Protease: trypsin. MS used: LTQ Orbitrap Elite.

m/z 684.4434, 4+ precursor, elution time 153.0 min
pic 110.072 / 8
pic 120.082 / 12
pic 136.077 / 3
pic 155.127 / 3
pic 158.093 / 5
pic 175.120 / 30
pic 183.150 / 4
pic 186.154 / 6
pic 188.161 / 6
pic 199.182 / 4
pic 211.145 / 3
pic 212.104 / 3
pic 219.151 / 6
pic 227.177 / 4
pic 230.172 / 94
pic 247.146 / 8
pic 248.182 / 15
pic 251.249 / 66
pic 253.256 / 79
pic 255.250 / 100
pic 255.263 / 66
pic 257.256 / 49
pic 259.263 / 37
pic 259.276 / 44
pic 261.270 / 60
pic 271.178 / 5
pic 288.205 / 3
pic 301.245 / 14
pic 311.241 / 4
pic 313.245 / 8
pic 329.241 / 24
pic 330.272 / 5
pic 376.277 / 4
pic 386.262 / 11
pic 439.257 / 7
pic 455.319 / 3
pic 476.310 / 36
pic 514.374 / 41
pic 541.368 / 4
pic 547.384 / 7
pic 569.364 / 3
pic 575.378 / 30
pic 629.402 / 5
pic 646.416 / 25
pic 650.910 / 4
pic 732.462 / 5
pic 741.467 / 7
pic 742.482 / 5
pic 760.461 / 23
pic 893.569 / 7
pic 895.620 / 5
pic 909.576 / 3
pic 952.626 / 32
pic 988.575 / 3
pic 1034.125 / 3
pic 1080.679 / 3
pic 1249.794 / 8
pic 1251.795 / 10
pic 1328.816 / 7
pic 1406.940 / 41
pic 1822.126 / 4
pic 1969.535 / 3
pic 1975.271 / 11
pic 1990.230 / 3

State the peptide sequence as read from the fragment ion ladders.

For the precursor at m/z 684.4434 in charge state 4+, the neutral mass is 2733.744 Da.

From a start of water plus a proton (19.018), the y ions read from the C-terminal end:
y1 175.120: +156.102 = R
y2 288.205: +113.085 = L/I
y4 514.374: +226.169 = possibly L/I + L/I
y5 629.402: +115.028 = D
y6 742.482: +113.080 = L/I
y8 952.626: +210.144 = a gap that may be L/I + P (this step gives no order)
y10 1406.940: +454.314 = a gap that may be K(+229.16) + P (this step gives no order)
Remaining mass between the last y ion and MH+: 1327.81 = a gap that this step does not resolve

b ladder, read from the N-terminal end, beginning with a proton (1.007):
b1 329.241: +328.234 = V with the terminal +229.16
b2 476.310: +147.069 = F
b3 575.378: +99.068 = V
b4 646.416: +71.038 = A
b5 760.461: +114.045 = N
b 1328.816: +568.355 = a gap that this step does not resolve

These singly charged ions give only part of the sequence: (+229.16)-VFVAN(568.355 Da)(454.314 Da)(210.144 Da)LD(226.169 Da)LR. Mass does not tell L from I, so L stands for either.

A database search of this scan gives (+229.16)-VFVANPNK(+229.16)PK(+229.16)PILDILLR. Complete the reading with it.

568.355 Da is PNK(+229.16), whose residues add up to 568.354.
454.314 Da is PK(+229.16), whose residues add up to 454.311.
210.144 Da is PI, whose residues add up to 210.137.
226.169 Da is IL, whose residues add up to 226.168.
Whole peptide: calculated 2733.724 Da, measured 2733.744.

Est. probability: 99%
Fragment assignments:
120.082,immonium F
158.093,y1-NH3
175.120,y1
230.172,intact tag
271.178,y2-NH3
288.205,y2
301.245,a1
329.241,b1
439.257,PILD internal
476.310,b2
514.374,y4
547.384,a3
569.364,PNK(+229.16) internal
575.378,b3
629.402,y5
646.416,b4
732.462,a5
742.482,y6
760.461,b5
893.569,PK(+229.16)PILD internal
952.626,y8
1328.816,b8
1406.940,y10